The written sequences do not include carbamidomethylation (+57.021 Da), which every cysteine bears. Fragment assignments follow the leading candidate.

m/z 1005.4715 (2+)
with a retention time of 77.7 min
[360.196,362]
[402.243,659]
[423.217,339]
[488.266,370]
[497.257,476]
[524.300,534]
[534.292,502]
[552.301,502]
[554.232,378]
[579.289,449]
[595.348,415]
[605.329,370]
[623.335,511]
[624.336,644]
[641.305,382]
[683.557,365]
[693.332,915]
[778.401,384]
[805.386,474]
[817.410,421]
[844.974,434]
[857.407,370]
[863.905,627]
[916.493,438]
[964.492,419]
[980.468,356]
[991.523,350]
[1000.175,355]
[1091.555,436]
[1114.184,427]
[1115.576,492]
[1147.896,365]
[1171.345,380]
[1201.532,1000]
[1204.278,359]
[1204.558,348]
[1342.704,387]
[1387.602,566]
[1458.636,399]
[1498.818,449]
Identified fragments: y(4) at 579.289, y(5) +N at 693.332, y(9) at 1201.532, y(10) +W at 1387.602, y(11) +A at 1458.636, b(5) at 552.301, b(6) +A at 623.335, b(5)-H2O at 534.292, b(6)-H2O at 605.329
Putative IDs:
  (ac)-LEGPIAWDVMYNFEQR, probability 40%
Measured neutral mass: 2008.928 Da

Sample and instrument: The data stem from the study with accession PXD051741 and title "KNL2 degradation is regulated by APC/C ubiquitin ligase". Organism: Arabidopsis thaliana. Conditions of this sample: extract: IgG bead affinity purification, in-gel tryptic digest. Peptides were generated by digestion with trypsin. Mass spectrometer used: maXis.